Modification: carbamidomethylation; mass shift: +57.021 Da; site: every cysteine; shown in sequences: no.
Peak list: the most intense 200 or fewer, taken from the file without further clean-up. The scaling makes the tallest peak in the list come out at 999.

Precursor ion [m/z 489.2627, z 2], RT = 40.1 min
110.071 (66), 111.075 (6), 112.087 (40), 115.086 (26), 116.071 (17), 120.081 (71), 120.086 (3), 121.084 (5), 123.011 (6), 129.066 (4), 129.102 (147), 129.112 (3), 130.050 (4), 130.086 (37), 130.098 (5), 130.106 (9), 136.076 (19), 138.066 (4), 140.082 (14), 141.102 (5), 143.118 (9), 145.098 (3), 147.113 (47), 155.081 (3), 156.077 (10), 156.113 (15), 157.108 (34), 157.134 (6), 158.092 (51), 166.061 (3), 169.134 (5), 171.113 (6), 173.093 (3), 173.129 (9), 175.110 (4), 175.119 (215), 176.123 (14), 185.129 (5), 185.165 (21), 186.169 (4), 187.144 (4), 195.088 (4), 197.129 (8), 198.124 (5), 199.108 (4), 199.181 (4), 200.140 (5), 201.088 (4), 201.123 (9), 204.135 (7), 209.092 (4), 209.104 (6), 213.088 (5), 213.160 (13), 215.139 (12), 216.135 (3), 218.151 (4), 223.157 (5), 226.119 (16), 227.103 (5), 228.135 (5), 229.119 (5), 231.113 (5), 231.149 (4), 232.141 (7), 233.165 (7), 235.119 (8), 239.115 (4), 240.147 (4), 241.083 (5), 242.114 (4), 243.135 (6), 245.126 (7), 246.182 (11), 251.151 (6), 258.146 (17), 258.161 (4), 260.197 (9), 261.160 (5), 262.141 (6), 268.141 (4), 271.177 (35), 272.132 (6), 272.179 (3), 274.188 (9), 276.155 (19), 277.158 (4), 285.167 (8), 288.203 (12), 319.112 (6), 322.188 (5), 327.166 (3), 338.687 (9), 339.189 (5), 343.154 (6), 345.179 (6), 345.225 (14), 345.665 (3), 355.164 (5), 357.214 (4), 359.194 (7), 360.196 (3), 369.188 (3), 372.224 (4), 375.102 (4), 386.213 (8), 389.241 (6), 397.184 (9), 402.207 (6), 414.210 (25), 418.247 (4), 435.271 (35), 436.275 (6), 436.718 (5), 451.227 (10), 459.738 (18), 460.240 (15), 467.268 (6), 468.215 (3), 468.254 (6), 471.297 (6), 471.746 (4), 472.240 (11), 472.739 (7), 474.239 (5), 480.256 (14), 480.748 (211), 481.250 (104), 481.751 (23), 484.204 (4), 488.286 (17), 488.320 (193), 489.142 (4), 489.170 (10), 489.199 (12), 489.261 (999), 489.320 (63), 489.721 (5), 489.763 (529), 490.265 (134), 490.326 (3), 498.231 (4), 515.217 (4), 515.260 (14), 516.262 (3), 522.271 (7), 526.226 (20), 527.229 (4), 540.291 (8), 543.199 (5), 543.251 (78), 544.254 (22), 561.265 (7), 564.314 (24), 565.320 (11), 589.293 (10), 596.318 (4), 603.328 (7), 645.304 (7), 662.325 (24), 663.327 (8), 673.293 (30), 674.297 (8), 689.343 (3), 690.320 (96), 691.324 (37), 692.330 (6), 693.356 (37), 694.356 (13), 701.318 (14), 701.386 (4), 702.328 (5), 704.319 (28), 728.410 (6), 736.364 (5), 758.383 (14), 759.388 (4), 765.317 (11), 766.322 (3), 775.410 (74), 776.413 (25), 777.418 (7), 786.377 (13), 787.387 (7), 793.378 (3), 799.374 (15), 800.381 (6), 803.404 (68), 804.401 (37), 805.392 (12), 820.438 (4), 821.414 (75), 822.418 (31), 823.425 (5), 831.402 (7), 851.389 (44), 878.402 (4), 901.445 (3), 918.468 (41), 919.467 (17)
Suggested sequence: RQEEFLR (prob. 0.99)
PTMs: none
Share of listed intensity explained: 68%
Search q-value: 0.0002
Measured neutral mass: 976.511 Da
Residues the ladder does not order: none
Peak assignments:
imm(R-NH3)	112.087
imm(F)	120.081
imm(F) 13C	121.084
a1+	129.112
y1-H2O+	157.108
y1-NH3+	158.092
y1+	175.119
y1+ 13C	176.123
internal-FL-CO	233.165
internal-FL	261.160
b2-NH3+	268.141
y2-NH3+	271.177
b4++	272.132
y2-NH3+ 13C	272.179
b2+	285.167
y2+	288.203
b5++	345.665
a3+	386.213
b3-NH3+	397.184
b6++	402.207
b3+	414.210
y3-NH3+	418.247
y3+	435.271
y3+ 13C	436.275
precursor-H2O++	480.256
precursor-NH3++	480.748
precursor-NH3++ 13C	481.250
precursor-NH3++ 13C2	481.751
precursor++	489.261
precursor++ 13C	489.763
precursor++ 13C2	490.265
a4+	515.260
a4+ 13C	516.262
b4-NH3+	526.226
b4-NH3+ 13C	527.229
b4+	543.251
b4+ 13C	544.254
y4+	564.314
y4+ 13C	565.320
a5+	662.325
a5+ 13C	663.327
b5-NH3+	673.293
b5-NH3+ 13C	674.297
b5+	690.320
b5+ 13C	691.324
b5+ 13C2	692.330
y5+	693.356
y5+ 13C	694.356
a6+	775.410
a6+ 13C	776.413
a6+ 13C2	777.418
b6-NH3+	786.377
b6-NH3+ 13C	787.387
b6+	803.404
b6+ 13C	804.401
y6+	821.414
y6+ 13C	822.418
y6+ 13C2	823.425

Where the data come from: The proteins underwent trypsin digestion. MS2 spectra: HCD, acquired on Orbitrap Exploris 480.